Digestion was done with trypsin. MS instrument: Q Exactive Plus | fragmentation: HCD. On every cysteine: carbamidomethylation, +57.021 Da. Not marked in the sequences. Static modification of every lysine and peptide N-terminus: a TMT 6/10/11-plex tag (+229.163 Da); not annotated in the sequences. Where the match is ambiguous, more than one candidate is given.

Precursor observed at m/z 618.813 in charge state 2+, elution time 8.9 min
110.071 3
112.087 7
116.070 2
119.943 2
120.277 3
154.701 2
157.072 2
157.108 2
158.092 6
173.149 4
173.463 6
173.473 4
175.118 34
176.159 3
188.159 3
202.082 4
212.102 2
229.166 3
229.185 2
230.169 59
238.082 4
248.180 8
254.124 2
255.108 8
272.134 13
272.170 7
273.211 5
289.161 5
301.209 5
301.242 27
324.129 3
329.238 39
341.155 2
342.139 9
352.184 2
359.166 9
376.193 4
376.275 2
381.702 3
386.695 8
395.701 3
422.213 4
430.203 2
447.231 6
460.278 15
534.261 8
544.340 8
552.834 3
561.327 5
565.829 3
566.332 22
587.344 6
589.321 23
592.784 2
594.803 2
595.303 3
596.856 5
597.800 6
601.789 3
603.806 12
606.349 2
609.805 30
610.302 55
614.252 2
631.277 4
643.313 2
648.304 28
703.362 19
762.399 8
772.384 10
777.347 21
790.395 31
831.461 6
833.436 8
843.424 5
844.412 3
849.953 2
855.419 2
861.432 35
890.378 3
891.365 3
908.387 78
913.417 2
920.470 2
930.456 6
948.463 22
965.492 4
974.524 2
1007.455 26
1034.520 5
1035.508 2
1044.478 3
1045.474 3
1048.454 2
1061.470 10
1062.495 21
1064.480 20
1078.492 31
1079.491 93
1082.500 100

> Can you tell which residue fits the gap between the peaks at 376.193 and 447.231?
Delta = 71.038; match: alanine (A) (residue mass 71.037).

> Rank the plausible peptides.
1) VMENSASNR 99%

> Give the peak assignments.
175.12 [y1+] | 289.16 [y2+] | 376.19 [y3+] | 447.23 [y4+] | 534.26 [y5+] | 648.30 [y6+] | 777.35 [y7+] | 908.39 [y8+] | 329.24 [b1+] | 460.28 [b2+] | 589.32 [b3+] | 703.36 [b4+] | 790.40 [b5+] | 861.43 [b6+] | 948.46 [b7+] | 157.11 [y1-H2O+] | 158.09 [y1-NH3+] | 272.13 [y2-NH3+] | 359.17 [y3-NH3+] | 430.20 [y4-NH3+] | 631.28 [y6-NH3+] | 890.38 [y8-H2O+] | 891.37 [y8-NH3+] | 772.38 [b5-H2O+] | 843.42 [b6-H2O+] | 844.41 [b6-NH3+] | 930.46 [b7-H2O+] | 1045.47 [b8-NH3+] | 301.24 [a1+] | 561.33 [a3+] | 762.40 [a5+] | 833.44 [a6+] | 920.47 [a7+] | 609.81 [precursor-H2O++] | 610.30 [precursor-NH3++] | 202.08 [NS internal] | 112.09 [imm(R-NH3)] | 230.17 [tag ion]

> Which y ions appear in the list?
y1, y2, y3, y4, y5, y6, y7 and y8.

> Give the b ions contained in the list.
b1, b2, b3, b4, b5, b6 and b7.

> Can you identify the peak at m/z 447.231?
The ion observed at m/z 447.231 is y4+. It represents the last 4 residues (ASNR), charge 1+.